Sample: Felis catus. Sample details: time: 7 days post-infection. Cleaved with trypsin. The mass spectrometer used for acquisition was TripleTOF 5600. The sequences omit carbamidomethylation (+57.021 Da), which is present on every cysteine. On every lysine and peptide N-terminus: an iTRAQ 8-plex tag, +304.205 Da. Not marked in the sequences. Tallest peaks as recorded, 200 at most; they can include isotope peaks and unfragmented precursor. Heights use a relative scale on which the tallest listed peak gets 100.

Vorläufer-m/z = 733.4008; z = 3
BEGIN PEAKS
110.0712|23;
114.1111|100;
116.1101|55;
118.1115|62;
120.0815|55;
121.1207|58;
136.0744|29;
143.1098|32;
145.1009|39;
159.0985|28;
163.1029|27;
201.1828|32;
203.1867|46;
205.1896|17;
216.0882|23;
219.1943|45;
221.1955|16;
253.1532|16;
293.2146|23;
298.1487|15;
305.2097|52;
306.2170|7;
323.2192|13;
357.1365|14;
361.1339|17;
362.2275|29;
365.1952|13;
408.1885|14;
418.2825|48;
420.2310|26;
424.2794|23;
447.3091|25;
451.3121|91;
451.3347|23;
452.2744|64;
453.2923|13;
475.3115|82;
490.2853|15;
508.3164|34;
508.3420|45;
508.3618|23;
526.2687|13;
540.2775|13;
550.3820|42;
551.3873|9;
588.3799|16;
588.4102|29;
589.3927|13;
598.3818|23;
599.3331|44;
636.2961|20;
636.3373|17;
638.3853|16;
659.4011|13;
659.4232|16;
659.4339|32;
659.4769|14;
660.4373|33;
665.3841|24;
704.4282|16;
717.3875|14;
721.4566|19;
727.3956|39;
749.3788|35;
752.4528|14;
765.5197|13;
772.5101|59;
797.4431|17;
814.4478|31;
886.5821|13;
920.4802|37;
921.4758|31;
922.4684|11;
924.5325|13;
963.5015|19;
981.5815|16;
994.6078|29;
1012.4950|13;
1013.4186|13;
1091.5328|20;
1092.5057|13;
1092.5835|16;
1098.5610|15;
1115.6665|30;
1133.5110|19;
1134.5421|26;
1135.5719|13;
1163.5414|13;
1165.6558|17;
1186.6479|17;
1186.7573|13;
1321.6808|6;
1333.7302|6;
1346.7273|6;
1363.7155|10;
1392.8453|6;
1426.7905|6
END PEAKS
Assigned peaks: 451.3121 is y1, 508.3420 is y2, 721.4566 is y4, 362.2275 is b1, 475.3115 is b2, 588.4102 is b3, 659.4339 is b4, 772.5101 is b5, 1115.6665 is b8, 1346.7273 is b10, 589.3927 is y3-H2O, 704.4282 is y4-NH3, 727.3956 is precursor-H2O³⁺, 305.2097 is intact tag, 114.1111 is reporter, 116.1101 is reporter, 118.1115 is reporter, 121.1207 is reporter
Putative IDs: {"GIIAILDDACMNVGK": 0.99}
Calculated monoisotopic mass: 2197.2060 Da
Error: -11.6 ppm
Matched intensity: 33%
Backbone bonds with an ion: 10 of 14
Protein: Unconventional myosin-Id (MYO1E, A0ABI7Y7B4)
Position in protein: 507-521
Observed mass: 2197.181 Da